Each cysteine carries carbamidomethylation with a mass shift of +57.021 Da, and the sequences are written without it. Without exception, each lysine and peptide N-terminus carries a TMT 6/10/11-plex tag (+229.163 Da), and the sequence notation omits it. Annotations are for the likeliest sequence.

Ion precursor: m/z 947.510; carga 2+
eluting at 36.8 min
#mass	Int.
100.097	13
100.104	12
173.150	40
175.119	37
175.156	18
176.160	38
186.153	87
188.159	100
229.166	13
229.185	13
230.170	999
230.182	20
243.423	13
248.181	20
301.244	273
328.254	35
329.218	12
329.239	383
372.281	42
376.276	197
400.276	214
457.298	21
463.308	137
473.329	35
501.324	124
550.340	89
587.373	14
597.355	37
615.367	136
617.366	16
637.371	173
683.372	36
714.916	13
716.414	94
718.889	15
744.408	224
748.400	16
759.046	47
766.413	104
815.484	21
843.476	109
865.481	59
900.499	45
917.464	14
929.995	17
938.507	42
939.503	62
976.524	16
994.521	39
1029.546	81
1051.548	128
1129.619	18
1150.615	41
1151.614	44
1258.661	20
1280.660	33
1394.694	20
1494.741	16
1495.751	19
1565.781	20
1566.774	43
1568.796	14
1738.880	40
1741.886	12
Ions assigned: intact tag = 230.170 | a1 = 301.244 | b1 = 329.239 | a2 = 372.281 | y1 = 376.276 | b2 = 400.276 | y2 = 463.308 | a3 = 473.329 | b3 = 501.324 | y3 = 550.340 | a4 = 587.373 | b4-H2O = 597.355 | b4 = 615.367 | y4 = 637.371 | a5 = 716.414 | b5 = 744.408 | y5-H2O = 748.400 | y5 = 766.413 | a6 = 815.484 | b6 = 843.476 | y6 = 865.481 | b7 = 900.499 | parent-H2O²⁺ = 938.507 | y7-H2O = 976.524 | y7 = 994.521 | b8 = 1029.546 | y8 = 1051.548 | y9 = 1150.615 | y9 13C = 1151.614 | y12 = 1494.741 | y12 13C = 1495.751 | y13 = 1565.781
Top candidate: VATNEVGEVESSSK - high
Bond coverage: 13 of 13
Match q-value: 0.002
Protein's organism: Mus musculus
Measured neutral mass: 1893.005 Da
Termini: one end was not made by the enzyme

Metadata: The biological material was derived from Mus musculus. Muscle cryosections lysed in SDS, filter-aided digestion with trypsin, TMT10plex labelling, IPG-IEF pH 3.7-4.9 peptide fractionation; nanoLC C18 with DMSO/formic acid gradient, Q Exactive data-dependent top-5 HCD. Recorded for this sample: strain: C57BL/6 background; material: tibialis anterior muscle; health: mixed: healthy and Duchenne muscular dystrophy models; time: 16 weeks of age; multiplexed genotypes: wild type, mdx, mdx52 (3 mice each); fraction: IEF fraction 35. Digestion enzyme: trypsin. Fragmentation by HCD; spectra measured on Q Exactive.